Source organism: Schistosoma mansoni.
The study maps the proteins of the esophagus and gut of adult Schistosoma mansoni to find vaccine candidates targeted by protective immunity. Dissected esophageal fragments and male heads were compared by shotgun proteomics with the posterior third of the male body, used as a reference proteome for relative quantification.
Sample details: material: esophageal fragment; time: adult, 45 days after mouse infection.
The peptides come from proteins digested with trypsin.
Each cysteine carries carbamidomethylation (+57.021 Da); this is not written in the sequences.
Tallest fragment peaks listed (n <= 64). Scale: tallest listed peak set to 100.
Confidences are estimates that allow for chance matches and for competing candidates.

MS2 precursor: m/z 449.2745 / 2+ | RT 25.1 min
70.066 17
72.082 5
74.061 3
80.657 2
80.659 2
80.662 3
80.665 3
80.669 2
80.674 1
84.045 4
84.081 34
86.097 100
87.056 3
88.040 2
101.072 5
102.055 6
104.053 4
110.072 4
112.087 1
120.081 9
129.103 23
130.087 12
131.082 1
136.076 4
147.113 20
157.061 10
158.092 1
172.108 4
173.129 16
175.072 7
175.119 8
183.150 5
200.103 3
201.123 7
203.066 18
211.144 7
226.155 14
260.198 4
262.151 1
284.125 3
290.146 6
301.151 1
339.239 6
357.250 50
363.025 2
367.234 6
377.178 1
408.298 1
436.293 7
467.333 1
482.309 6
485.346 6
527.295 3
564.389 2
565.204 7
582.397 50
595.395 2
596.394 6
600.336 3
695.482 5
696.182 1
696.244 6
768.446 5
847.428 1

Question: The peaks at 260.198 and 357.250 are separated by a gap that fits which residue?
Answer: Gap: 97.052 | Match: proline (P) | Residue mass: 97.053

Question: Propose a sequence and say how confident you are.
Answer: SDLPKPIK, probability 99%

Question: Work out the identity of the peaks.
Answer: 70.066 [Imm-P]; 84.081 [Imm-K-NH3]; 86.097 [Imm-L/I]; 88.040 [Imm-D]; 129.103 [y(1)-H2O+]; 130.087 [y(1)-NH3+]; 147.113 [y(1)+]; 175.072 [a(2)+]; 183.150 [int. LP-CO]; 203.066 [b(2)+]; 211.144 [int. LP]; 226.155 [int. PK]; 260.198 [y(2)+]; 262.151 [b(5)-H2O++]; 339.239 [y(3)-H2O+]; 357.250 [y(3)+]; 436.293 [int. LPKP]; 467.333 [y(4)-H2O+]; 485.346 [y(4)+]; 582.397 [y(5)+]; 695.482 [y(6)+]

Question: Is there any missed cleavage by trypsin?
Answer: None.

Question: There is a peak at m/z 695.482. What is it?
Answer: m/z 695.482 is due to y(6)+, that is, the last 6 residues (LPKPIK), charge 1+.

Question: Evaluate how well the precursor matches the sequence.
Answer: Taking 449.2738 as the calculated m/z, the error equals +1.5 ppm.